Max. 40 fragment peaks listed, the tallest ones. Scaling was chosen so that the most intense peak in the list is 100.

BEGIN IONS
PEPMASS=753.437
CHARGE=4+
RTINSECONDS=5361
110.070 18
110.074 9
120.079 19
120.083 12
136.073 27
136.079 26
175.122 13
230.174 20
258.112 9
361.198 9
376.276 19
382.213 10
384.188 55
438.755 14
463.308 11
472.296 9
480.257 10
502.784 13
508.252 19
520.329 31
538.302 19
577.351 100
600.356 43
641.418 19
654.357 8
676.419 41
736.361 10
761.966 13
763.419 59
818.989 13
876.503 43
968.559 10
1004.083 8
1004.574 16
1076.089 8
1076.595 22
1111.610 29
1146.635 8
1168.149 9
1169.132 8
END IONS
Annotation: 376.28: y1, 463.31: y2, 520.33: y3, 577.35: y4, 676.42: y5, 761.97: y13++, 818.99: y14++, 968.56: y17++, 1004.08: y18++, 472.30: b2, 600.36: b3, 763.42: b4, 876.50: b5, 1146.64: b8, 1076.09: b17++, 1111.61: b18++, 1168.15: b19++, 382.21: int(PQR), 230.17: cleaved tag, 1004.57: y18++ M+1
Assignment: [TMT6plex]-ELQYLQAAIDNPQRPLAAIVGGSK[TMT6plex] [0.90]
Mods: a TMT 6/10/11-plex tag on the N-terminus and a TMT 6/10/11-plex tag on K24 | Calculated mass: 3009.7017 Da | Intensity explained: 60% | Cleavages seen: 16 of 23 | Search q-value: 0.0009 | Precursor neutral mass: 3009.719 Da | Order not fixed by the main ion series: E1-L2, I9-D10, P12-A17

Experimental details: Sample origin: Synechococcus elongatus PCC 7942 = FACHB-805. Experimental condition: strain: PCC 7942; time: dawn; extract: soluble supernatant fraction. The proteins were cleaved with trypsin. Measured on Orbitrap Fusion Lumos (HCD).